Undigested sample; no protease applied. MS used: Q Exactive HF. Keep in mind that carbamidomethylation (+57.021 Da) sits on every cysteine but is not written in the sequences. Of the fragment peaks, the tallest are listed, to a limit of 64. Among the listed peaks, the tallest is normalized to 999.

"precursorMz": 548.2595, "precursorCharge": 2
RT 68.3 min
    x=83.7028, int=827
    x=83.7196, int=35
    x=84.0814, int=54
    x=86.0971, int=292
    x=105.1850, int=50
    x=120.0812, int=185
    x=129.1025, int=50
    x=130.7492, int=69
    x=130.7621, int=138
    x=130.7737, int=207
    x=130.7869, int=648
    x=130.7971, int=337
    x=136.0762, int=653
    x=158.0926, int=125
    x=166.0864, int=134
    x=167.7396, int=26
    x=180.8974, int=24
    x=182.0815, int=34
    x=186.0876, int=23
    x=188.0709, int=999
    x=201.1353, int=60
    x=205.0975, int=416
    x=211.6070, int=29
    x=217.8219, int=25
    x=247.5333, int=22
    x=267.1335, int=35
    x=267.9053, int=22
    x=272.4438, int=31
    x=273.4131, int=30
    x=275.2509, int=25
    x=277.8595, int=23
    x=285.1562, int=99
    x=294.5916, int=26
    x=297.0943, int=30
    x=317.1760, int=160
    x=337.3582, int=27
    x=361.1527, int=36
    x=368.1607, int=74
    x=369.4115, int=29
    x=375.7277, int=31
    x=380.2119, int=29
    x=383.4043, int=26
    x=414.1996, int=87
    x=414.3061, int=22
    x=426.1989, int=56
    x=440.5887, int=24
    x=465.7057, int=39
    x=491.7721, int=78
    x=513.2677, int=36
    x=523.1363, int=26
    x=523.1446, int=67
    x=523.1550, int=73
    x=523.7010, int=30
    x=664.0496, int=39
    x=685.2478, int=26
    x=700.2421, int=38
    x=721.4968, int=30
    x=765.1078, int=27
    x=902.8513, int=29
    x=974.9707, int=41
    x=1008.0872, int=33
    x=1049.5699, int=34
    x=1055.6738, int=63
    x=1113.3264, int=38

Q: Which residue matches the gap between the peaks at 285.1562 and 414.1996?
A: A gap of 129.0434 fits glutamate (E), residue mass 129.0426.

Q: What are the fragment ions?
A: y1 = 205.0975 | y2 = 368.1607 | b2 = 186.0876 | b3 = 285.1562 | b4 = 414.1996 | b5 = 513.2677 | a2 = 158.0926 | imm. Y = 136.0762

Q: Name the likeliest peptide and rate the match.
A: NAVEVNTYW
Confidence: 99%

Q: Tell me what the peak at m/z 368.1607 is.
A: Assignment for m/z 368.1607: y2, i.e. the last 2 residues (YW), charge 1+.

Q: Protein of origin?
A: Midasin (MDN1, Q9NU22), residues 2501 to 2509.

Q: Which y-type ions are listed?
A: y1 and y2.